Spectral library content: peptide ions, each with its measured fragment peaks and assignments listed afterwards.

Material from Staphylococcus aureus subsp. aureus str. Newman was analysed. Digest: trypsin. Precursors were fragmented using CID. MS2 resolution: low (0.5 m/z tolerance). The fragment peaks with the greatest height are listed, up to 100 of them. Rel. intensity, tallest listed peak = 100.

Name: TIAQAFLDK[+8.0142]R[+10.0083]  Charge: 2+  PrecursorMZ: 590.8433
{185.14, 6} (y1); {187.16, 18} (a2); {200.09, 3}; {215.18, 9} (b2); {286.18, 4} (b3); {288.18, 3}; {303.27, 4} (y2-H2O); {320.25, 11}; {321.21, 68} (y2); {333.23, 5};
{375.22, 3}; {384.11, 4}; {393.27, 3}; {414.39, 3}; {418.31, 3} (y3-H2O); {428.16, 3}; {436.38, 10} (y3); {439.54, 15}; {446.30, 9}; {448.30, 6};
{464.48, 4}; {466.38, 5}; {467.29, 9} (b5-H2O); {468.33, 3}; {473.93, 3}; {475.24, 6}; {483.70, 100} (y8 2+); {484.40, 9}; {485.37, 8}; {486.44, 3};
{498.24, 3}; {499.41, 4}; {504.48, 3}; {517.40, 8}; {526.98, 4}; {531.55, 3}; {535.31, 4}; {540.41, 12} (y9 2+); {542.87, 3}; {544.53, 3};
{545.56, 3}; {546.35, 5}; {549.38, 13} (y4); {554.02, 5}; {555.30, 3}; {558.47, 3}; {559.68, 3}; {564.32, 9}; {567.54, 4}; {568.70, 15};
{569.71, 5}; {572.46, 16}; {573.36, 6}; {575.41, 5}; {576.19, 3}; {578.97, 20}; {581.67, 38} (prec-H2O 2+); {582.40, 8}; {614.37, 7} (b6-H2O); {615.51, 3} (b6-H2O isotope);
{628.40, 4}; {632.37, 8} (b6); {637.71, 3}; {646.32, 17}; {692.84, 6}; {695.47, 7}; {696.44, 39} (y5); {697.58, 4} (y5 isotope); {713.34, 3}; {717.43, 25} (a7);
{719.53, 3}; {727.53, 7} (b7-H2O); {735.29, 4}; {745.45, 5} (b7); {747.54, 3}; {749.52, 18} (y6-H2O); {766.49, 10}; {767.50, 52} (y6); {768.59, 3} (y6 isotope); {777.39, 4};
{778.64, 3}; {788.44, 11}; {804.83, 3}; {842.62, 5}; {848.55, 3}; {860.44, 34} (b8); {861.48, 5} (b8 isotope); {875.51, 12}; {878.51, 3} (y7-NH3); {895.63, 22} (y7);
{896.55, 3} (y7 isotope); {931.53, 3}; {946.50, 17}; {948.64, 3} (y8-H2O); {949.62, 3}; {963.41, 3}; {965.69, 8}; {966.60, 61} (y8); {967.62, 6} (y8 isotope); {1033.67, 4}
Match confidence: confident, 99%